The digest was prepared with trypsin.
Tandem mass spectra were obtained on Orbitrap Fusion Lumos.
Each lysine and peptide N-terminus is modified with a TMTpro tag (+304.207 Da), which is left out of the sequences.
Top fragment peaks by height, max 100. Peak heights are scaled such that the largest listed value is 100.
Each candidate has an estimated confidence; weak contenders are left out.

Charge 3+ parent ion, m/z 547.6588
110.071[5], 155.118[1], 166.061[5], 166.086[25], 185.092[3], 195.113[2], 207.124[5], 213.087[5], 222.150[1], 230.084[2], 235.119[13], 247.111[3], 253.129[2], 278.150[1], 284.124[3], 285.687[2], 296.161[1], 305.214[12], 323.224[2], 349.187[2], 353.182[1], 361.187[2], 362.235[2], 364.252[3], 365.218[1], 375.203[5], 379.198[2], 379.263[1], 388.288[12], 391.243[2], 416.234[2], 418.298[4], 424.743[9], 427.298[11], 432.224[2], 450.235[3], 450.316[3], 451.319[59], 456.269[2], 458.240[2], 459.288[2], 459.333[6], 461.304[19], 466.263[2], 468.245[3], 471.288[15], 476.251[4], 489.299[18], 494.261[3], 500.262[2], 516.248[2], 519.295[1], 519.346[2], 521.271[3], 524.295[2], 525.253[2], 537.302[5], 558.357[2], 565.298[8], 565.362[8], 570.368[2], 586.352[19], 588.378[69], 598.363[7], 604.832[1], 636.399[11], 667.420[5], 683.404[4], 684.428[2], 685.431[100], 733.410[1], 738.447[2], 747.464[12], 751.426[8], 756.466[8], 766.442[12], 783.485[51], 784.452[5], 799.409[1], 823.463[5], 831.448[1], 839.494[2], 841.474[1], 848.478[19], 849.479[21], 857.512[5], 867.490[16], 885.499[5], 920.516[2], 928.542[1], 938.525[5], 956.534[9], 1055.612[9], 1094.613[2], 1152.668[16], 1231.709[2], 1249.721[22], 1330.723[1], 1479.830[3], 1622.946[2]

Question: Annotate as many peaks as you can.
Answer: 451.319 [y1], 588.378 [y2], 685.431 [y3], 756.466 [y4], 857.512 [y5], 1055.612 [y7], 1152.668 [y8], 1249.721 [y9], 489.299 [b2], 586.352 [b3], 683.404 [b4], 784.452 [b5], 885.499 [b6], 956.534 [b7], 570.368 [y2-H2O], 667.420 [y3-H2O], 1231.709 [y9-H2O], 471.288 [b2-H2O], 766.442 [b5-H2O], 867.490 [b6-H2O], 938.525 [b7-H2O], 364.252 [a1], 461.304 [a2], 558.357 [a3], 928.542 [a7], 195.113 [int PP], 207.124 [int PH-CO], 235.119 [int PH], 278.150 [int PPT-H2O], 296.161 [int PPT], 468.245 [int PPTTA], 494.261 [int PPPTT], 565.298 [int PPPTTA], 110.071 [Imm-H], 305.214 [tag ion]

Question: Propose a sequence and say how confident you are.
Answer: SPPPTTAPHK, probability 99%

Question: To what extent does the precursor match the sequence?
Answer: From the calculated m/z, 547.6587, an error of +0.2 ppm follows.